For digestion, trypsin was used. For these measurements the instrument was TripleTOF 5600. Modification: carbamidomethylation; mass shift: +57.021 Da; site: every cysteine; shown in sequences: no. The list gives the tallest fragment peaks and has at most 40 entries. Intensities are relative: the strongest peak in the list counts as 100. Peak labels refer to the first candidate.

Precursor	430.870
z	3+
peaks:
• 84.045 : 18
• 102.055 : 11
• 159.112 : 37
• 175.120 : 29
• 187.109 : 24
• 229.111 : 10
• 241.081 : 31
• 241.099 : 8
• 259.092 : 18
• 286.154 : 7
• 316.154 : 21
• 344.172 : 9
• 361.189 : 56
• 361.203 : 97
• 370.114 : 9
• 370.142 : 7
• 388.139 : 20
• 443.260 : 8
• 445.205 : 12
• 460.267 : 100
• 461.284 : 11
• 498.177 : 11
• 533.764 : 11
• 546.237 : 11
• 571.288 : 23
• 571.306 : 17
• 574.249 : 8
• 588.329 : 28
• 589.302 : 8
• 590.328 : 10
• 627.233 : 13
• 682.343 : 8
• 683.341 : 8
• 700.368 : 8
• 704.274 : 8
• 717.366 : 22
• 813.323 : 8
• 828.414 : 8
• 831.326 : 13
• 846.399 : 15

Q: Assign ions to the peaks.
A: 175.12 (y1), 361.20 (y2), 460.27 (y3), 588.33 (y4), 717.37 (y5), 846.40 (y6), 187.11 (b2), 316.15 (b3), 831.33 (b7), 344.17 (y2-17), 571.31 (y4-17), 286.15 (y4-17(2+)), 828.41 (y6-18), 813.32 (b7-18), 159.11 (a2), 241.08 (int EE-18), 259.09 (int EE), 388.14 (int EEE), 84.05 (immonium E-18), 102.06 (immonium E)

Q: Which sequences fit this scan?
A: SVEEEEQVWR
Estimated confidence: very strong, 99%

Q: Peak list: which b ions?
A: b2, b3 and b7.

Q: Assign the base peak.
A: That peak, m/z 460.267, is y3: the last 3 residues (VWR), charge 1+.

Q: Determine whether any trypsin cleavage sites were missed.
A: Missed sites: 0.

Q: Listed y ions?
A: y1, y2, y3, y4, y5 and y6.